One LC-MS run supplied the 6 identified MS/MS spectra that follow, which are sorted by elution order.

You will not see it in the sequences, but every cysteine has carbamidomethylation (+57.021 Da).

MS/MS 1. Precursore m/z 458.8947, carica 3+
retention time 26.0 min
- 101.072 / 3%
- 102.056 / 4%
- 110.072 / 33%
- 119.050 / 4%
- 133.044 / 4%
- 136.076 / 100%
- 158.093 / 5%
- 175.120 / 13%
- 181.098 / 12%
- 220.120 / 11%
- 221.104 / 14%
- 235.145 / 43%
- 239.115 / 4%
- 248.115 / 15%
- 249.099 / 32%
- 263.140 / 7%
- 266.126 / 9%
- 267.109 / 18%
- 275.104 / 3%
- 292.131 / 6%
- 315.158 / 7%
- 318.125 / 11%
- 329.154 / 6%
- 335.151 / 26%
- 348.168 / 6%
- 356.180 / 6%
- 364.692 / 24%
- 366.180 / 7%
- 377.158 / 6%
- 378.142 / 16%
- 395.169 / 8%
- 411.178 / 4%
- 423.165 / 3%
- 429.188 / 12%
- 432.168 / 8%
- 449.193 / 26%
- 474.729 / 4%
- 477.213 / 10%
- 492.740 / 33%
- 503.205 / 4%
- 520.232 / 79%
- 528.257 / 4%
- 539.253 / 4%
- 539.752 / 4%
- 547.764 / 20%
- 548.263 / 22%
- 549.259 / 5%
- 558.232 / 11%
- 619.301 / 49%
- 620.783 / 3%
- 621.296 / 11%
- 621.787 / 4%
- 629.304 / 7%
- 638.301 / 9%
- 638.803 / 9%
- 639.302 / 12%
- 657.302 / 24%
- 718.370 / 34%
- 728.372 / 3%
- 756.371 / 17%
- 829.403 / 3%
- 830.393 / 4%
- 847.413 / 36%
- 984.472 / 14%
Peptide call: VYQHQ(deam)VVANCR
Estimated probability: 99%
Share of listed intensity explained: 73%
Bond coverage: 10 of 10
Source protein: Serine hydroxymethyltransferase, cytosolic (SHMT1, P34896)
What each peak is: y1 +R = 175.120; y2 +C = 335.151; y3 +N = 449.193; y4 +A = 520.232; y5 +V = 619.301; y6 +V = 718.370; y7 +Q(deam) = 847.413; y8 +H = 984.472; y8(2+) = 492.740; y10(2+) +YQ = 638.301; b2 +VY = 263.140; b4 +QH = 528.257; b5 +Q(deam) = 657.302; b5(2+) = 329.154; b6 +V = 756.371; y1-17 = 158.093; y2-17 = 318.125; y3-17 = 432.168; y4-17 = 503.205; y7-17 = 830.393; a2 = 235.145; a5 = 629.304; a6 = 728.372; internal HQ(deam)-28 = 239.115; internal QH = 266.126; internal HQ(deam) = 267.109; internal YQ = 292.131; internal HQ(deam)V = 366.180; internal QHQ(deam) = 395.169; internal YQH = 429.188; internal YQHQ(deam) = 558.232; immonium Q = 101.072; immonium H = 110.072; immonium C(cam) = 133.044; immonium Y = 136.076; y10(2+) iso1 = 638.803; y10(2+) iso2 = 639.302

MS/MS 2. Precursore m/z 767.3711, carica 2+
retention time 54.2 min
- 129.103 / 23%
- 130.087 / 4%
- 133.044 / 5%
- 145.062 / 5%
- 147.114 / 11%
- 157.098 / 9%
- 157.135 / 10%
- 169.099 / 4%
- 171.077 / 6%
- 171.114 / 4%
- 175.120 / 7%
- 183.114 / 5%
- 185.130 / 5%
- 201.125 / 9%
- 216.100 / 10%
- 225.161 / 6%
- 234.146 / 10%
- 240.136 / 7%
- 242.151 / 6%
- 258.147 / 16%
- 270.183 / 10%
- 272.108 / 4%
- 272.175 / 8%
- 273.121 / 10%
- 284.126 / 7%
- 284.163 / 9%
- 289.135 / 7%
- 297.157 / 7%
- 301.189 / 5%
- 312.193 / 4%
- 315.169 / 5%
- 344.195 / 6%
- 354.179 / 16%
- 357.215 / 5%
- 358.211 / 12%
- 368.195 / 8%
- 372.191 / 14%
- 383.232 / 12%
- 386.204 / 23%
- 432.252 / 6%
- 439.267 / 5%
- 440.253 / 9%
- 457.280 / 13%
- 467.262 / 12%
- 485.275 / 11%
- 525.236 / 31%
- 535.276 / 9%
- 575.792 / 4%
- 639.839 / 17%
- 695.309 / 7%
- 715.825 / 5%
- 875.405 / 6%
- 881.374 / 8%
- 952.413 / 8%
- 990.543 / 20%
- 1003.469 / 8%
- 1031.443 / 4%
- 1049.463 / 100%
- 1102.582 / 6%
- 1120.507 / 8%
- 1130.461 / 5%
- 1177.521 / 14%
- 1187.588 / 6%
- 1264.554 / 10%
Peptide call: VGLSGAPADACSTAQ(deam)K
Estimated probability: 99%
Share of listed intensity explained: 57%
Bond coverage: 10 of 15
Source protein: N-acylneuraminate cytidylyltransferase (CMAS, Q8NFW8)
What each peak is: y1 +K = 147.114; y5 = 535.276; y6 +C = 695.309; y8 +DA = 881.374; y9 +A = 952.413; y10 +P = 1049.463; y10(2+) = 525.236; y11 +A = 1120.507; y12 +G = 1177.521; y13 +S = 1264.554; b2 +VG = 157.098; b3 +L = 270.183; b4 +S = 357.215; b6 +GA = 485.275; y1-17 = 130.087; y2-18 = 258.147; b6-18 = 467.262; a2 = 129.103; a6 = 457.280; internal SG = 145.062; internal AP = 169.099; internal GL = 171.114; internal LS-18 = 183.114; internal LS = 201.125; internal SGA = 216.100; internal APA = 240.136; internal PAD = 284.126; internal GAPA = 297.157; internal GLSG = 315.169; immonium C(cam) = 133.044

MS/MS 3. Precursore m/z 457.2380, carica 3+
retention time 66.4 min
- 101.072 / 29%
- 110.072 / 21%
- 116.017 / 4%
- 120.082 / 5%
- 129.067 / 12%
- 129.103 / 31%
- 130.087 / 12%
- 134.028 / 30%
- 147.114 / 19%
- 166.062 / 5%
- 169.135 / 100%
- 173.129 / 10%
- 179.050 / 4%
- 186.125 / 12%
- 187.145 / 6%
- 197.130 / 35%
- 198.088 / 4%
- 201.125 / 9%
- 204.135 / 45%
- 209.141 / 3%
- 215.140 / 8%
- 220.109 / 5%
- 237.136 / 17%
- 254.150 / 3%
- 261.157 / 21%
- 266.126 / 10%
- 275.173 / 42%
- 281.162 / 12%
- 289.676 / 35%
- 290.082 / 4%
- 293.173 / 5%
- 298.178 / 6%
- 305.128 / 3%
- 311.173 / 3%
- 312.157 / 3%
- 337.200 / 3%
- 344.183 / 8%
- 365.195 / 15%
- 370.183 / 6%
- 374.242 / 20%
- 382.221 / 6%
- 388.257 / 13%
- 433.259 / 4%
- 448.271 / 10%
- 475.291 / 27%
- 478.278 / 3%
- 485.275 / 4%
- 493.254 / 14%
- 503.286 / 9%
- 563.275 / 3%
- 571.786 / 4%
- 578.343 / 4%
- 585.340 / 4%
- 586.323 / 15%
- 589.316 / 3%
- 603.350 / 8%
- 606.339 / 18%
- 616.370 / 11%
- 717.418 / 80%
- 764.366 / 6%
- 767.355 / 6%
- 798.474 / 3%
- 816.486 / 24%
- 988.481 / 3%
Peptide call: GAVHQLCQ(deam)SLAGK
Estimated probability: 85%
Close rivals: GAVHQ(deam)LCQSLAGK (confidence 15%)
The site of the modification is ambiguous.
Share of listed intensity explained: 39%
Bond coverage: 10 of 12
Source protein: Dihydropteridine reductase (QDPR, P09417)
What each peak is (best match): y1 +K = 147.114; y2 +G = 204.135; y3 +A = 275.173; y4 +L = 388.257; y5 +S = 475.291; y7 +CQ(deam) = 764.366; y10(2+) +HQL = 571.786; b2 +GA = 129.067; b4 +VH = 365.195; b5 +Q = 493.254; b6 +L = 606.339; y1-18 = 129.103; y1-17 = 130.087; y2-18 = 186.125; y6-18 = 586.323; y9-17 = 988.481; y10-17(2+) = 563.275; b6-17 = 589.316; a2 = 101.072; a4 = 337.200; a6 = 578.343; internal VHQL = 478.278; immonium H = 110.072

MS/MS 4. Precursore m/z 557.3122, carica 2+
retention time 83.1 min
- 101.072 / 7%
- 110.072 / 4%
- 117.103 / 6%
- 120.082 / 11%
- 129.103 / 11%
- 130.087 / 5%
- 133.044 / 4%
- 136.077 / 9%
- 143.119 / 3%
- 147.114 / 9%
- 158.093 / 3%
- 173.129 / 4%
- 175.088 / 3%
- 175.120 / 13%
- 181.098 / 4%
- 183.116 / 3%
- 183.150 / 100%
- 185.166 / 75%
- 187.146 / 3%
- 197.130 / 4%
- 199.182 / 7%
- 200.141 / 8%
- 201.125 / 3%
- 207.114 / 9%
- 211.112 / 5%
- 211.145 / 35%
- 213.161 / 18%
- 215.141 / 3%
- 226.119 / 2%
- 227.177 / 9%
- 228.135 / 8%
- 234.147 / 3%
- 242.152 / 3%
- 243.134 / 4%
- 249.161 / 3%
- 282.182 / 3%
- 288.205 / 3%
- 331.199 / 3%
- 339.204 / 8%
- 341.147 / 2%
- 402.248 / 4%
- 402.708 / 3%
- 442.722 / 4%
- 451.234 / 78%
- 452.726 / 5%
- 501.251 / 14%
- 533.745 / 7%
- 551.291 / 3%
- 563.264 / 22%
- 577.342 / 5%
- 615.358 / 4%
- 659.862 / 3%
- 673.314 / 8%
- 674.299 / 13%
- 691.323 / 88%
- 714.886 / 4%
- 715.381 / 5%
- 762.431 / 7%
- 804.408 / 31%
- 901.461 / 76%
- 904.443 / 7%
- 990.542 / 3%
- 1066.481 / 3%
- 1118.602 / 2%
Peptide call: VIPIQCN(deam)IR
Estimated probability: 95%
Share of listed intensity explained: 71%
Bond coverage: 6 of 8
Source protein: Peroxisomal trans-2-enoyl-CoA reductase (PECR, Q9BY49)
What each peak is: y1 +R = 175.120; y2 +I = 288.205; y4 +CN(deam) = 563.264; y5 +Q = 691.323; y6 +I = 804.408; y6(2+) = 402.708; y7 +P = 901.461; y7(2+) = 451.234; b2 +VI = 213.161; y1-17 = 158.093; y5-17 = 674.299; y7-17(2+) = 442.722; a2 = 185.166; internal IP-28 = 183.150; internal IP = 211.145; internal IQ = 242.152; internal PIQ = 339.204; immonium Q = 101.072; immonium C(cam) = 133.044

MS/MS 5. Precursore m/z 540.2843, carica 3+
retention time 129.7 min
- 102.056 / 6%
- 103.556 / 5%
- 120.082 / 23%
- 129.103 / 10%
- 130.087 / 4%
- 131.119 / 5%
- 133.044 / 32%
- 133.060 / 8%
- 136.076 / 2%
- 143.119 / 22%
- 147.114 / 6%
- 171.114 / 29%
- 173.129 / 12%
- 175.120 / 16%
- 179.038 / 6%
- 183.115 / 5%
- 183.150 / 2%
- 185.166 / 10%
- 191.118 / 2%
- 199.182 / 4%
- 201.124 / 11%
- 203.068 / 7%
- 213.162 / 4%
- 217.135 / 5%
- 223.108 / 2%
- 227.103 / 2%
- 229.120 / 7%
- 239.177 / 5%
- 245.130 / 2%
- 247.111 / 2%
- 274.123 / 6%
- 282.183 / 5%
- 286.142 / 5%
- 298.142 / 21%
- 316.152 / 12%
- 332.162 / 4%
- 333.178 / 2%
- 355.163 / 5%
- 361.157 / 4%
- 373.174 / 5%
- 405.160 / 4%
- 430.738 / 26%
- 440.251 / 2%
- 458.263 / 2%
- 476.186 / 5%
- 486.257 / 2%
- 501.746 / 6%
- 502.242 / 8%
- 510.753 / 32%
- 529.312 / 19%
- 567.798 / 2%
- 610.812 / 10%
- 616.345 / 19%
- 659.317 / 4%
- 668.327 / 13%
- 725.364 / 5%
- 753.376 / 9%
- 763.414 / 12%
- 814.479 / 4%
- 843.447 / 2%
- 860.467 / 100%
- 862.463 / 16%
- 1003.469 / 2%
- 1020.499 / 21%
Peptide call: LGLDSLCPFSPKER
Estimated probability: 99%
Share of listed intensity explained: 81%
Bond coverage: 11 of 13
Source protein: Formimidoyltransferase-cyclodeaminase (FTCD, O95954)
What each peak is: y1 +R = 175.120; y4 +PKE = 529.312; y5 +S = 616.345; y6 +F = 763.414; y7 +P = 860.467; y7(2+) = 430.738; y8 +C = 1020.499; y8(2+) = 510.753; y10(2+) +SL = 610.812; y11(2+) +D = 668.327; y13(2+) +GL = 753.376; b2 +LG = 171.114; b5 +LDS = 486.257; y7-17 = 843.447; y8-17 = 1003.469; y8-18(2+) = 501.746; y8-17(2+) = 502.242; y11-18(2+) = 659.317; a2 = 143.119; a5 = 458.263; internal SL-28 = 173.129; internal SL-18 = 183.115; internal SL = 201.124; internal DS = 203.068; internal PF-28 = 217.135; internal LD = 229.120; internal PF = 245.130; internal LC = 274.123; internal GLD = 286.142; internal LDS-18 = 298.142; internal LDS = 316.152; internal PFS = 332.162; internal SLC = 361.157; internal GLDS = 373.174; internal CPF = 405.160; internal DSLC = 476.186; immonium E = 102.056; immonium F = 120.082; immonium C(cam) = 133.044

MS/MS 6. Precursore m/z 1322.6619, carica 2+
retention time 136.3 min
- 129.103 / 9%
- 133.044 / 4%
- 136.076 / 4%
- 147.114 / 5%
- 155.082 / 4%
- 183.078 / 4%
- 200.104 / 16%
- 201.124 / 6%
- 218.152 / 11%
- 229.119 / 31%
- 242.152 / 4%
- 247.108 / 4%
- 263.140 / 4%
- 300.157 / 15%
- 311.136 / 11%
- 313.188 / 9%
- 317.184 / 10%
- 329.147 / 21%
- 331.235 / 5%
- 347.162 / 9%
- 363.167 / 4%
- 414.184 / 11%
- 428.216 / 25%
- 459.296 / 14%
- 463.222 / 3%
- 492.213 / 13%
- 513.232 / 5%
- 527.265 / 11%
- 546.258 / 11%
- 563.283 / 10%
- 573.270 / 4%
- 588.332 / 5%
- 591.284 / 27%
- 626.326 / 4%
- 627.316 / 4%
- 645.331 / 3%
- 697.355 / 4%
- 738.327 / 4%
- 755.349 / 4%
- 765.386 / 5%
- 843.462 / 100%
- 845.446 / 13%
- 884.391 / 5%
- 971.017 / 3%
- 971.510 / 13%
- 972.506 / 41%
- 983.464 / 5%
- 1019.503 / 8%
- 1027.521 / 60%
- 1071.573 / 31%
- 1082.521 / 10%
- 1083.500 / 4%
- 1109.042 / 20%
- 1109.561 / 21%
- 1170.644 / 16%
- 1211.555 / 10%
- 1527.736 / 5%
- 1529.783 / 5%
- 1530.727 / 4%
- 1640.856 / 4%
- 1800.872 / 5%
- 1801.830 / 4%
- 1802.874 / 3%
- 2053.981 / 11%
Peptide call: VQ(deam)AQYPGVCINNEVVEPSAEQIAK
Estimated probability: 99%
Share of listed intensity explained: 69%
Bond coverage: 13 of 23
Source protein: Histamine N-methyltransferase (HNMT, P50135)
What each peak is: y1 +K = 147.114; y2 +A = 218.152; y3 +I = 331.235; y4 +Q = 459.296; y8 = 843.462; y9 +E = 972.506; y10 +V = 1071.573; y11 +V = 1170.644; y15 = 1640.856; y19(2+) = 1027.521; b2 +VQ(deam) = 229.119; b3 +A = 300.157; b4 +Q = 428.216; b5 +Y = 591.284; y1-18 = 129.103; b5-18 = 573.270; a2 = 201.124; a5 = 563.283; internal PG = 155.082; internal AQ = 200.104; internal QI = 242.152; internal QIA = 313.188; internal Q(deam)AQ = 329.147; internal AQY = 363.167; internal PGVC = 414.184; internal Q(deam)AQY = 492.213; internal PSAEQ = 513.232; internal PGVCI = 527.265; immonium C(cam) = 133.044; immonium Y = 136.076

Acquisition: The sample comes from Homo sapiens. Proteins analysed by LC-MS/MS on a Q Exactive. Proteins were proteolysed with trypsin. Fragmentation | HCD.